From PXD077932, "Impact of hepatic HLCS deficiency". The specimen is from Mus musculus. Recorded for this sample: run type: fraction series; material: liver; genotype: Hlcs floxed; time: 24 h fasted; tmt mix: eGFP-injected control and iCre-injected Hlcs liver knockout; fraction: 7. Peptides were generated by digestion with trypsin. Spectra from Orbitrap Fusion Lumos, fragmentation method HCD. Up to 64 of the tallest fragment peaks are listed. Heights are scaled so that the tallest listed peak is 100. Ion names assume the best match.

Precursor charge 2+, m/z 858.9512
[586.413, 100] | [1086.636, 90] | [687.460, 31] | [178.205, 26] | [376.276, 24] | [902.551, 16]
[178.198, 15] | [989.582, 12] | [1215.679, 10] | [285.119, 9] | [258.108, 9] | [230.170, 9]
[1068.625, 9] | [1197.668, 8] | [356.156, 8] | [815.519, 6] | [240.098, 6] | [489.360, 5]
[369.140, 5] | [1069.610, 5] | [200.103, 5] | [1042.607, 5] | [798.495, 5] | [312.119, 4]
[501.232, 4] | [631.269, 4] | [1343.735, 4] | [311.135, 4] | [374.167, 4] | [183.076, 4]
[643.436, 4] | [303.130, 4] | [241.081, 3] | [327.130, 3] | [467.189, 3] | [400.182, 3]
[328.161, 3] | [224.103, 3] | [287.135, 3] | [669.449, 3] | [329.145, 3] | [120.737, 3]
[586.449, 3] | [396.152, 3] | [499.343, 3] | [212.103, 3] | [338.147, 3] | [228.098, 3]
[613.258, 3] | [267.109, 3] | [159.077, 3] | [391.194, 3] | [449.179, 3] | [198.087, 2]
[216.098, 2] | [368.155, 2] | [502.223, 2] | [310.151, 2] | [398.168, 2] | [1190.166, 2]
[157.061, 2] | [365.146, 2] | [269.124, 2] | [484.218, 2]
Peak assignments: 159.077: internal-SA | 198.087: b3-H2O | 200.103: internal-AQ | 216.098: b3 | 230.170: cleaved tag | 240.098: internal-QE-H2O | 258.108: internal-QE | 269.124: internal-SAQ-H2O | 285.119: b4-H2O | 287.135: internal-SAQ | 303.130: b4 | 311.135: internal-AQE-H2O | 329.145: internal-AQE | 356.156: b5-H2O | 374.167: b5 | 376.276: y1 | 400.182: internal-PSSQ | 484.218: b6-H2O | 489.360: y2 | 501.232: internal-PSSQT | 502.223: b6 | 586.413: y3 | 613.258: b7-H2O | 631.269: b7 | 669.449: y4-H2O | 687.460: y4 | 798.495: y5-NH3 | 815.519: y5 | 902.551: y6 | 989.582: y7 | 1068.625: y8-H2O | 1069.610: y8-NH3 | 1086.636: y8 | 1197.668: y9-H2O | 1215.679: y9 | 1343.735: y10
Leading candidate: AGSSAQEPSSQTPLK[+229.1629], 99%
Elemental formula: C69[13C]4H122N19[15N]O27
Theoretical neutral mass: 1715.8893 Da
Species: Mus musculus
Neutral mass: 1715.888 Da
Residues whose order the peaks leave open: A1-S3